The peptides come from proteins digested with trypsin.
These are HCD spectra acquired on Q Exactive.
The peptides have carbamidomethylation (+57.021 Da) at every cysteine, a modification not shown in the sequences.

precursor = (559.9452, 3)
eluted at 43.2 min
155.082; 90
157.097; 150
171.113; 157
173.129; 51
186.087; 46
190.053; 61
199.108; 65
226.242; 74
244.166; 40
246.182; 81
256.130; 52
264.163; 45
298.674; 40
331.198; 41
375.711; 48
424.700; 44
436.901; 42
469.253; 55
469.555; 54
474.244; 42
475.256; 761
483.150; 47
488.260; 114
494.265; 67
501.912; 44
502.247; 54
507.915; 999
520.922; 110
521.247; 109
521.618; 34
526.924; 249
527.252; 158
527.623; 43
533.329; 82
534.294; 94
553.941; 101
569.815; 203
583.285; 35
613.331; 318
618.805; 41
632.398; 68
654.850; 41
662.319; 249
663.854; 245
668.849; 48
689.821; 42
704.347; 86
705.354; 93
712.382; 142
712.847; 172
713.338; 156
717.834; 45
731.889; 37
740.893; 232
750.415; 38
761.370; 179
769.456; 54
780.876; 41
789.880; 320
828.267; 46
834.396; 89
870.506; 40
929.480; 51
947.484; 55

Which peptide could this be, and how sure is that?
VGPTSAS[+79.9663]QTHVSTVVK
Conf.: firm
Could also be: nothing close

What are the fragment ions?
246.182 y(2), 173.129 y(3)^2, 533.329 y(5), 632.398 y(6), 769.456 y(7), 870.506 y(8), 583.285 y(10)^2, 618.805 y(11)^2, 662.319 y(12)^2, 712.847 y(13)^2, 761.370 y(14)^2, 507.915 y(14)^3, 789.880 y(15)^2, 526.924 y(15)^3, 157.097 b(2), 534.294 y(10)-H3PO4^2, 569.815 y(11)-H3PO4^2, 613.331 y(12)-H3PO4^2, 663.854 y(13)-H3PO4^2, 712.382 y(14)-H3PO4^2, 740.893 y(15)-H3PO4^2, 780.876 y(15)-H2O^2, 553.941 precursor-H2O^3, 256.130 GPT internal